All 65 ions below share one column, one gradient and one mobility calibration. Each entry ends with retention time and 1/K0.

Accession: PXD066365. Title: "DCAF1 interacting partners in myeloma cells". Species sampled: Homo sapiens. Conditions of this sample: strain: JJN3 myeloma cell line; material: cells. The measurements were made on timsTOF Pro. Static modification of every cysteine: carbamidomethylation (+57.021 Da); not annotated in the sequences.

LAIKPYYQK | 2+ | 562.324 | 45.5 min | 0.937
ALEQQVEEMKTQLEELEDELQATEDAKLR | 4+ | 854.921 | 110.7 min | 1.044
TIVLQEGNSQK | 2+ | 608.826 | 39.6 min | 0.893
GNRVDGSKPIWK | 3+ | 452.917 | 35.3 min | 0.752
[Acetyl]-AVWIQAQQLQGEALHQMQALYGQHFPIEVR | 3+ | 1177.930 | 115.5 min | 1.163
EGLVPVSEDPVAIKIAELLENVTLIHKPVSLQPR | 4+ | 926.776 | 114.1 min | 1.088
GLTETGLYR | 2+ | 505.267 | 51.3 min | 0.823
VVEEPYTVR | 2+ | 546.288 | 47.1 min | 0.850
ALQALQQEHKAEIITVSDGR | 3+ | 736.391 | 60.2 min | 0.930
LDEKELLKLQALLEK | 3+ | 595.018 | 94.4 min | 0.879
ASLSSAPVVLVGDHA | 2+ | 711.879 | 75.7 min | 0.996
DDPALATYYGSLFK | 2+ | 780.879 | 100.1 min | 1.041
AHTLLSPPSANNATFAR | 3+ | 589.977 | 62.3 min | 0.829
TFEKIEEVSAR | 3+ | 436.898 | 47.8 min | 0.799
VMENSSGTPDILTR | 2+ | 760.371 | 61.0 min | 0.981
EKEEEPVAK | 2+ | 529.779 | 11.2 min | 0.851
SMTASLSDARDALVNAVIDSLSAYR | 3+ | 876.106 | 115.3 min | 1.131
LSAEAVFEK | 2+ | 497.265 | 59.1 min | 0.813
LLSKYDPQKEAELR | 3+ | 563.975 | 49.8 min | 0.845
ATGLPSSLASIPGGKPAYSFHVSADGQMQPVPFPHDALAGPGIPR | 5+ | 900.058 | 97.7 min | 1.039
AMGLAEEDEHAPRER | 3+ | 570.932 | 39.5 min | 0.840
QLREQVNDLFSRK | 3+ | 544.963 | 57.2 min | 0.819
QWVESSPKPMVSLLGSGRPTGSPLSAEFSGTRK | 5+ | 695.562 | 88.1 min | 0.964
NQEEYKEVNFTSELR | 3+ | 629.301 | 66.2 min | 0.862
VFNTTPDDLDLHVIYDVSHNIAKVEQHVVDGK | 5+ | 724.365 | 108.3 min | 0.934
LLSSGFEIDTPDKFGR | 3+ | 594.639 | 83.2 min | 0.871
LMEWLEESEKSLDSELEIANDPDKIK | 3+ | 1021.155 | 106.4 min | 1.170
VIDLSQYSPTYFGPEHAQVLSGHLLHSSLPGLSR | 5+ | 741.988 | 100.1 min | 0.988
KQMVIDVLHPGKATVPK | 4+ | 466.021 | 56.4 min | 0.790
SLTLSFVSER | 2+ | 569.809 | 77.4 min | 0.886
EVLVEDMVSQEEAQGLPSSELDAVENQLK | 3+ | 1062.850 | 107.8 min | 1.076
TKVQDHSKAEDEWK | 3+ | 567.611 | 12.6 min | 0.813
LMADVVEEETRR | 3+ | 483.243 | 56.6 min | 0.798
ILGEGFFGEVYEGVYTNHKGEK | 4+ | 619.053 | 92.4 min | 0.859
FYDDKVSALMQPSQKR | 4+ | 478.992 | 61.0 min | 0.800
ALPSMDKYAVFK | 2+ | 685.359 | 73.3 min | 0.992
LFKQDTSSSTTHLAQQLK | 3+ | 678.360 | 51.9 min | 0.946
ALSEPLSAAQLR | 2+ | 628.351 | 66.7 min | 0.925
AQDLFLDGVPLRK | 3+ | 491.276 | 77.4 min | 0.815
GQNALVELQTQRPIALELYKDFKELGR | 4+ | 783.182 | 102.4 min | 0.991
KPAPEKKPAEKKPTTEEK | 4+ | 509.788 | 11.0 min | 0.830
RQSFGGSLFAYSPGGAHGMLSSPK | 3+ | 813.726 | 79.5 min | 1.074
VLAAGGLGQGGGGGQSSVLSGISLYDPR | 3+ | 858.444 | 96.5 min | 1.090
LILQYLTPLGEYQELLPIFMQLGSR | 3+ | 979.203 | 118.9 min | 1.158
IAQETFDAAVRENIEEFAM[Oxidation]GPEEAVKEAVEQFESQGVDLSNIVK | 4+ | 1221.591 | 118.8 min | 1.152
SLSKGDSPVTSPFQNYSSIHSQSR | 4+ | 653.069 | 61.7 min | 0.900
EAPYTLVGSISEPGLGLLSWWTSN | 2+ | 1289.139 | 119.0 min | 1.336
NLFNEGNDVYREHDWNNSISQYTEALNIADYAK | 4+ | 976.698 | 103.0 min | 0.993
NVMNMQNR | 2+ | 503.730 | 35.2 min | 0.806
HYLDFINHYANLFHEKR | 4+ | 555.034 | 89.5 min | 0.843
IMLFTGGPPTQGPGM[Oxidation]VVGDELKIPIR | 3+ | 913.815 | 101.2 min | 1.003
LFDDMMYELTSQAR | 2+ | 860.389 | 101.6 min | 1.068
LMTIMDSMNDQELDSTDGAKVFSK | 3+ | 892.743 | 92.8 min | 1.054
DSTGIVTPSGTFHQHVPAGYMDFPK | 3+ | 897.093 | 85.2 min | 0.977
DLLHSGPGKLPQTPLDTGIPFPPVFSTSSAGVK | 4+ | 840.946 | 106.2 min | 1.059
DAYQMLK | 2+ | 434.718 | 76.0 min | 0.778
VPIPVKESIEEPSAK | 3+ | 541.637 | 58.5 min | 0.833
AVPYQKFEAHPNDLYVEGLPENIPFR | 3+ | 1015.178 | 94.6 min | 1.036
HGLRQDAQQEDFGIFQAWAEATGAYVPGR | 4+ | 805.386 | 106.1 min | 0.975
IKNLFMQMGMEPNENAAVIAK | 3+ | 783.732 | 90.3 min | 0.914
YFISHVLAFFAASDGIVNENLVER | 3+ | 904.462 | 113.3 min | 1.149
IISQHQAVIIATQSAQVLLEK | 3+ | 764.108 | 96.4 min | 1.032
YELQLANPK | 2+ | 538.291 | 57.5 min | 0.874
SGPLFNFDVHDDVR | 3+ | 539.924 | 82.7 min | 0.840
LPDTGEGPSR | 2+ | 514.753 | 35.4 min | 0.826